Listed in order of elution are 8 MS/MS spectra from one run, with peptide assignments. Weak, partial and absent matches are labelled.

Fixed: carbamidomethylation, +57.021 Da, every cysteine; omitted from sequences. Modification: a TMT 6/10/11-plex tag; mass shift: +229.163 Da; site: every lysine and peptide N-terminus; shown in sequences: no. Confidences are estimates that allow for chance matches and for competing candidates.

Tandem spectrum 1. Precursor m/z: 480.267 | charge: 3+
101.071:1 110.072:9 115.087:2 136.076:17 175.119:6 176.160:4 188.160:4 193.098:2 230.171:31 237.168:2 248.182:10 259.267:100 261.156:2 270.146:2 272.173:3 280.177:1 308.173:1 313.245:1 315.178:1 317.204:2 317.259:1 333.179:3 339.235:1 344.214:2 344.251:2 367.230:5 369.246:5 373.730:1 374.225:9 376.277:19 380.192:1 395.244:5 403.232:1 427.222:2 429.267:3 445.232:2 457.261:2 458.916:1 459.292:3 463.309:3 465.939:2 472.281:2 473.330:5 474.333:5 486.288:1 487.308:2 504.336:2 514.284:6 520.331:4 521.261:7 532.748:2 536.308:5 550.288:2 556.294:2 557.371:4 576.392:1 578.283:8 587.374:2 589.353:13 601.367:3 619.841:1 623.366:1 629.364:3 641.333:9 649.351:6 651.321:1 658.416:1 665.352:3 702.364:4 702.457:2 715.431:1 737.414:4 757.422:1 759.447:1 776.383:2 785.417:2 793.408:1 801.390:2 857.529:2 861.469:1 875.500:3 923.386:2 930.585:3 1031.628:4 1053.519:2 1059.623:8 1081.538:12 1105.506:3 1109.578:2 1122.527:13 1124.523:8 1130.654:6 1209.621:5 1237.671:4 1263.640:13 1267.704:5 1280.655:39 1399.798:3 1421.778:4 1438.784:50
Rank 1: RPYQECK - high, 90%
Explained intensity: 24%
Backbone bonds with an ion: 5 of 6
Annotation: {"y1+": 376.277, "y2+": 536.308, "y3+": 665.352, "y3++": 333.179, "y4+": 793.408, "y6+": 1053.519, "y4-NH3+": 776.383, "b3-NH3+": 629.364, "b4-NH3+": 757.422, "p+": 1438.784, "Imm-Q": 101.071, "Imm-Y": 136.076, "whole tag": 230.171}

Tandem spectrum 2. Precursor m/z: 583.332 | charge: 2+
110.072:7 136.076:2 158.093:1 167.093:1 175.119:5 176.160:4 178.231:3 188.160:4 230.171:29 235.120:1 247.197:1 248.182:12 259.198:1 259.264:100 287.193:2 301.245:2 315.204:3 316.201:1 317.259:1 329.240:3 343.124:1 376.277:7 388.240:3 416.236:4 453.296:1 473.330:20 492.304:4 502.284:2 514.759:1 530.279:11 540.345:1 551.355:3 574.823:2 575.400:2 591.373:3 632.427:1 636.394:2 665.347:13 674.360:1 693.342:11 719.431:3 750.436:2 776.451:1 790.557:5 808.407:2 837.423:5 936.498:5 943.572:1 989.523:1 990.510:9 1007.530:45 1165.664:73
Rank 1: VYVQGNTR - high, 90%
Explained intensity: 14%
Backbone bonds with an ion: 6 of 7
Annotation: {"y1+": 175.119, "y6+": 674.360, "y7+": 837.423, "b1+": 329.240, "b2+": 492.304, "b3+": 591.373, "b4+": 719.431, "b5+": 776.451, "y1-NH3+": 158.093, "a1+": 301.245, "p-NH3++": 574.823, "Imm-Y": 136.076, "whole tag": 230.171}

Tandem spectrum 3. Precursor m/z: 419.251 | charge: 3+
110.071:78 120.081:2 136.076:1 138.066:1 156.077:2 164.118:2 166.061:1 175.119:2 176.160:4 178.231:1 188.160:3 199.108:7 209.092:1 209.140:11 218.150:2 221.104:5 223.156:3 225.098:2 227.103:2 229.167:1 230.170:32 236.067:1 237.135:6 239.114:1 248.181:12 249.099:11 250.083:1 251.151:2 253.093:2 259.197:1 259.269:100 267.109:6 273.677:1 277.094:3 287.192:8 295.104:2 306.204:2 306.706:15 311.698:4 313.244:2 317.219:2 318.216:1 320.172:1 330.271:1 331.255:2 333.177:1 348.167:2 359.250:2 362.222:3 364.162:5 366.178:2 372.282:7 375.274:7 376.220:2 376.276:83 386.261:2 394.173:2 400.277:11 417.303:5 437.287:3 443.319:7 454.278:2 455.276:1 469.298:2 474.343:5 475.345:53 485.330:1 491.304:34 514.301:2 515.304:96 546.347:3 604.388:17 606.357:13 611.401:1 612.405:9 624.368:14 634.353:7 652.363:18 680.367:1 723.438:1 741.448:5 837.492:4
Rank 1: GLDHLDK - very high, 99%
Explained intensity: 54%
Backbone bonds with an ion: 6 of 6
Annotation: {"y1+": 376.276, "y2+": 491.304, "y3+": 604.388, "y4+": 741.448, "b1+": 287.192, "b2+": 400.277, "b3+": 515.304, "b4+": 652.363, "y1-NH3+": 359.250, "y4-H2O+": 723.438, "y4-H2O++": 362.222, "b4-H2O+": 634.353, "a1+": 259.197, "a2+": 372.282, "a4+": 624.368, "internal-HL-CO": 223.156, "internal-DH-CO": 225.098, "internal-HL": 251.151, "internal-DH": 253.093, "internal-LDH": 366.178, "Imm-H": 110.071, "whole tag": 230.170}

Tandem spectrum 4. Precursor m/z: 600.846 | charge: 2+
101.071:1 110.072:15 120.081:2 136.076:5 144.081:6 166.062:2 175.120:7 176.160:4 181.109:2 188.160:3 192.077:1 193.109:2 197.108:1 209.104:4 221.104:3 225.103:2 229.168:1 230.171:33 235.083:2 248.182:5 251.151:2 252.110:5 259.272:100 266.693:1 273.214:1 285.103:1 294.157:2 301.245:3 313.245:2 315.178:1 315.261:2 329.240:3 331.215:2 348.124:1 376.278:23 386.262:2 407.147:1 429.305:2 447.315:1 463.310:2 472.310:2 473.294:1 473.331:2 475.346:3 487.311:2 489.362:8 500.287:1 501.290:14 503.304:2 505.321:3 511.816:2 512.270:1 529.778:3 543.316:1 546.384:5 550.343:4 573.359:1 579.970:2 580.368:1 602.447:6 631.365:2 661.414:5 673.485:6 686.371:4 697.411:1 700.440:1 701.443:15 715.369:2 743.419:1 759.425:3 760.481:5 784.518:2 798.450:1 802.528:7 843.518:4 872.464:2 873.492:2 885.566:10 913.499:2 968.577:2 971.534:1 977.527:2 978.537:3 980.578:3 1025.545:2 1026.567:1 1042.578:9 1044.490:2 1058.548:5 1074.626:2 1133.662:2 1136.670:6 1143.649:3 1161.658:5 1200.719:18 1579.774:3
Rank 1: VENNIGGIR - high, 90%
Explained intensity: 12%
Backbone bonds with an ion: 5 of 8
Annotation: {"y1+": 175.120, "y7+": 743.419, "y8+": 872.464, "b1+": 329.240, "b4+": 686.371, "b7+": 913.499, "a1+": 301.245, "whole tag": 230.171}

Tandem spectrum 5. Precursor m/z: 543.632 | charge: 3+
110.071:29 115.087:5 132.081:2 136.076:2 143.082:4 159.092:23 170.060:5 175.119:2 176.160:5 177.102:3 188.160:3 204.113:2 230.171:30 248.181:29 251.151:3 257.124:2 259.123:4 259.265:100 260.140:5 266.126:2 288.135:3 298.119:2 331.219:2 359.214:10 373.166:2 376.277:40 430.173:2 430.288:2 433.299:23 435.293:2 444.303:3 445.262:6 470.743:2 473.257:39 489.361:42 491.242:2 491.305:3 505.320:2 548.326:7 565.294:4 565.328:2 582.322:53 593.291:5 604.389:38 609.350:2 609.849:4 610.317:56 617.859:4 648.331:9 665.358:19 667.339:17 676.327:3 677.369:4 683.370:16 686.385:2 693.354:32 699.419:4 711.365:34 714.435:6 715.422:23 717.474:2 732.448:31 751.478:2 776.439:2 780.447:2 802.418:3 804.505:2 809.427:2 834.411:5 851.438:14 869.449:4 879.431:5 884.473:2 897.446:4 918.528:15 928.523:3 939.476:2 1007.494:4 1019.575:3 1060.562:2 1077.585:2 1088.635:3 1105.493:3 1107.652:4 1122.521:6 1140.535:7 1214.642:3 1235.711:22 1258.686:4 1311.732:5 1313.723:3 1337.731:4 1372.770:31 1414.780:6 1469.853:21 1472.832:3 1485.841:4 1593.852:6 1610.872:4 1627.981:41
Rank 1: ENHTWQDIK - very high, 99%
Explained intensity: 53%
Backbone bonds with an ion: 8 of 8
Annotation: {"y1+": 376.277, "y2+": 489.361, "y3+": 604.389, "y4+": 732.448, "y5+": 918.528, "y6+": 1019.575, "b1+": 359.214, "b2+": 473.257, "b3+": 610.317, "b4+": 711.365, "b5+": 897.446, "b7+": 1140.535, "y4-H2O+": 714.435, "y4-NH3+": 715.422, "b3-NH3+": 593.291, "b4-H2O+": 693.354, "b5-H2O+": 879.431, "b6-H2O+": 1007.494, "b7-H2O+": 1122.521, "a1+": 331.219, "a2+": 445.262, "a3+": 582.322, "a4+": 683.370, "a5+": 869.449, "internal-TW-CO": 260.140, "internal-TW": 288.135, "internal-WQD": 430.173, "Imm-H": 110.071, "Imm-W": 159.092, "whole tag": 230.171}

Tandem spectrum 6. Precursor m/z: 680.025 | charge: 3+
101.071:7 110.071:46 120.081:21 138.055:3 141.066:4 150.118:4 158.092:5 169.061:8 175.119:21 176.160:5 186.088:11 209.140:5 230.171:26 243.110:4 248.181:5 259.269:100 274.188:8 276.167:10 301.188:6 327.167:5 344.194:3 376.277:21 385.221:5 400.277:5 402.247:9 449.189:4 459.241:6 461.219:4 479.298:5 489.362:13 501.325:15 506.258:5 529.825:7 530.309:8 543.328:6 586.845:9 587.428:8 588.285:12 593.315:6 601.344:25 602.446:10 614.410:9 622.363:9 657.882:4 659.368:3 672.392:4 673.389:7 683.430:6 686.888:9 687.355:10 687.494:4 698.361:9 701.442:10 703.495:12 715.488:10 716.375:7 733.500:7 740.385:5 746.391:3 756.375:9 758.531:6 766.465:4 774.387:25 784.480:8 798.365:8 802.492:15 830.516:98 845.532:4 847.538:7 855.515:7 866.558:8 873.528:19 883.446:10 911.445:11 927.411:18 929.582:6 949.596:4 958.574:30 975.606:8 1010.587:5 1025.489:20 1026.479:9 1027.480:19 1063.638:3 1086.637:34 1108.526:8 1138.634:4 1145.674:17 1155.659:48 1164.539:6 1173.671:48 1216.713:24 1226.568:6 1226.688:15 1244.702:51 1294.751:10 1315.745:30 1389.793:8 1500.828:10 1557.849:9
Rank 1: NDEVSHNM(+15.99)YTLLK - very high, 99%
Explained intensity: 20%
Backbone bonds with an ion: 11 of 12
Annotation: {"y1+": 376.277, "y2+": 489.362, "y3+": 602.446, "y4+": 703.495, "y5+": 866.558, "b2+": 459.241, "b3+": 588.285, "b4+": 687.355, "b5+": 774.387, "b6+": 911.445, "b7+": 1025.489, "y6-CH4SO+": 949.596, "y7-CH4SO+": 1063.638, "b5-H2O+": 756.375, "b8-CH4SO+": 1108.526, "a5+": 746.391, "a6+": 883.446, "Imm-H": 110.071, "whole tag": 230.171}
Apparently also in the isolation window: GITISTAHVEYETETR/3 at m/z 679.36, with y1+ 175.119, y2+ 276.167, b2+ 400.277, b3+ 501.325, y4+ 506.258, b4+ 614.410, b5+ 701.442, y6+ 798.365, b6+ 802.492, b7+ 873.528, y7+ 927.411, b8+ 1010.587, y8+ 1026.479

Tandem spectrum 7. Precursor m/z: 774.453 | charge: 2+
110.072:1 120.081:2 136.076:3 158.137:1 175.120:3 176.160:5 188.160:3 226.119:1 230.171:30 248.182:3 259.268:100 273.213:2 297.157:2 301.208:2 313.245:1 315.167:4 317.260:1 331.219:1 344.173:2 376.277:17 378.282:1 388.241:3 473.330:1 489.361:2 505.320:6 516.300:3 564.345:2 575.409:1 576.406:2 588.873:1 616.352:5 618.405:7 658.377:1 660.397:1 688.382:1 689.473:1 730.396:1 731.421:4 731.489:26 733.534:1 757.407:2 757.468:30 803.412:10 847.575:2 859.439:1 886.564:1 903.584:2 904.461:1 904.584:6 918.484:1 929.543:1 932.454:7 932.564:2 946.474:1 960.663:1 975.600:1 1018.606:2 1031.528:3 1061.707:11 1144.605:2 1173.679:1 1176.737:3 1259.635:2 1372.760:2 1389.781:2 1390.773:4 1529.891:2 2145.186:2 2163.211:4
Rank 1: ASIDNESIIK - high, 90%
Explained intensity: 19%
Backbone bonds with an ion: 8 of 9
Annotation: {"y1+": 376.277, "y2+": 489.361, "y4+": 689.473, "y6+": 932.564, "b1+": 301.208, "b2+": 388.241, "b4+": 616.352, "b5+": 730.396, "b6+": 859.439, "b7+": 946.474, "a1+": 273.213, "a3+": 473.330, "whole tag": 230.171}

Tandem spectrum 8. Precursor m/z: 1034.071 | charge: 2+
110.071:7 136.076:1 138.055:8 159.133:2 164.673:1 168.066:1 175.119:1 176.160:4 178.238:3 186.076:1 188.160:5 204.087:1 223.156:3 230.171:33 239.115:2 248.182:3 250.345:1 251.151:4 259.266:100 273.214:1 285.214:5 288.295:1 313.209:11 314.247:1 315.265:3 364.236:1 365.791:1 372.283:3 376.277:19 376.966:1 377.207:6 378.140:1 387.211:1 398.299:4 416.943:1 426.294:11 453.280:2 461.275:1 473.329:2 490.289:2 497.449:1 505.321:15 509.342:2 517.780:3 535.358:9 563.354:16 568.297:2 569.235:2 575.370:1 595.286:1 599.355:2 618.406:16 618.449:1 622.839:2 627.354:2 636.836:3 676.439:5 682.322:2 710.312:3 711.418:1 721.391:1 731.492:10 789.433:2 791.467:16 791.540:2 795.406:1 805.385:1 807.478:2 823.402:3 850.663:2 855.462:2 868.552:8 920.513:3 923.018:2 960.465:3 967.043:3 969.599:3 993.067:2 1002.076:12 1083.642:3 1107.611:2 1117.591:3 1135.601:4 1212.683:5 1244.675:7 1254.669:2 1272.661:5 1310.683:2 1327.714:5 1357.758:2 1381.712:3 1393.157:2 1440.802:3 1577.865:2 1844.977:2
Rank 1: M(+15.99)LHLDENTHLIEK - low, 50%; M(+15.99)IHLDENTHLIEK - low, 50%
Annotation, assuming the first: {"y1+": 376.277, "y2+": 505.321, "y3+": 618.406, "y4+": 731.492, "y5+": 868.552, "y6+": 969.599, "y7+": 1083.642, "y8+": 1212.683, "y9+": 1327.714, "y10+": 1440.802, "y11+": 1577.865, "y11++": 789.433, "b1+": 377.207, "b2+": 490.289, "b3+": 627.354, "b5+": 855.462, "y9-NH3+": 1310.683, "b2-CH4SO+": 426.294, "b3-CH4SO+": 563.354, "b4-CH4SO+": 676.439, "b5-CH4SO+": 791.467, "b6-CH4SO+": 920.513, "b8-CH4SO+": 1135.601, "b9-CH4SO+": 1272.661, "a3+": 599.355, "p-CH4SO++": 1002.076, "internal-LHL": 364.236, "Imm-H": 110.071, "whole tag": 230.171}

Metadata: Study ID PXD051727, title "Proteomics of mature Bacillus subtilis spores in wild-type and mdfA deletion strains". This one is from Bacillus subtilis PY79. Experimental condition: strain: PY79; material: mature spores; extract: high pH reversed-phase peptide fraction; fraction: 3. The proteins underwent trypsin digestion. Measured on Orbitrap Fusion.